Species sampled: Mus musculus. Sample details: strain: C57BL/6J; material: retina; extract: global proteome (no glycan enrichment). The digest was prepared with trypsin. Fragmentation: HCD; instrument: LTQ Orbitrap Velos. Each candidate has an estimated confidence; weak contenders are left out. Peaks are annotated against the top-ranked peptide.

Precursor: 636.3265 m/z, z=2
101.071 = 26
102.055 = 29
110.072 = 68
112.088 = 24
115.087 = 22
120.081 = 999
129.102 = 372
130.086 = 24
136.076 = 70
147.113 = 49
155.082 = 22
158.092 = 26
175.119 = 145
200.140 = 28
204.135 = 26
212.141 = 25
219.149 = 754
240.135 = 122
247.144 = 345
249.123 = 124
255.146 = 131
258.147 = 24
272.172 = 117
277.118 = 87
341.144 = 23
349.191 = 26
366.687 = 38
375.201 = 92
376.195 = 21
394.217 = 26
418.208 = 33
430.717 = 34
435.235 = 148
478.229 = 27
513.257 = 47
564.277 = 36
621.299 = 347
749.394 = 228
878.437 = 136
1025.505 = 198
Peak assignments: Imm-E = 102.06 | Imm-R-NH3 = 112.09 | Imm-F = 120.08 | Imm-Y = 136.08 | y1-NH3 = 158.09 | y1 = 175.12 | a2 = 219.15 | int(EK-H2O) = 240.14 | b2 = 247.14 | int(FE-CO) = 249.12 | y2-NH3 = 255.15 | int(EK) = 258.15 | y2 = 272.17 | int(FE) = 277.12 | y6-NH3++ = 366.69 | y6++ = 375.20 | b3 = 394.22 | y3-NH3 = 418.21 | y7-H2O++ = 430.72 | y3 = 435.24 | int(KGEY) = 478.23 | y8++ = 513.26 | y4 = 564.28 | y5 = 621.30 | y6 = 749.39 | y7 = 878.44 | y8 = 1025.51
Call: FVFEKGEYPR
ID confidence: 99%
Modified residues: none; Molecular formula: C61H86N14O16; Monoisotopic mass: 1270.6346 Da; Error: +3.0 ppm; Explained intensity: 86%; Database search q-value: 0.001; Protein: Beta-crystallin B2 (Crybb2, P62696); Organism: Mus musculus; Specificity: one end was not made by the enzyme; Residues whose order the peaks leave open: F1-V2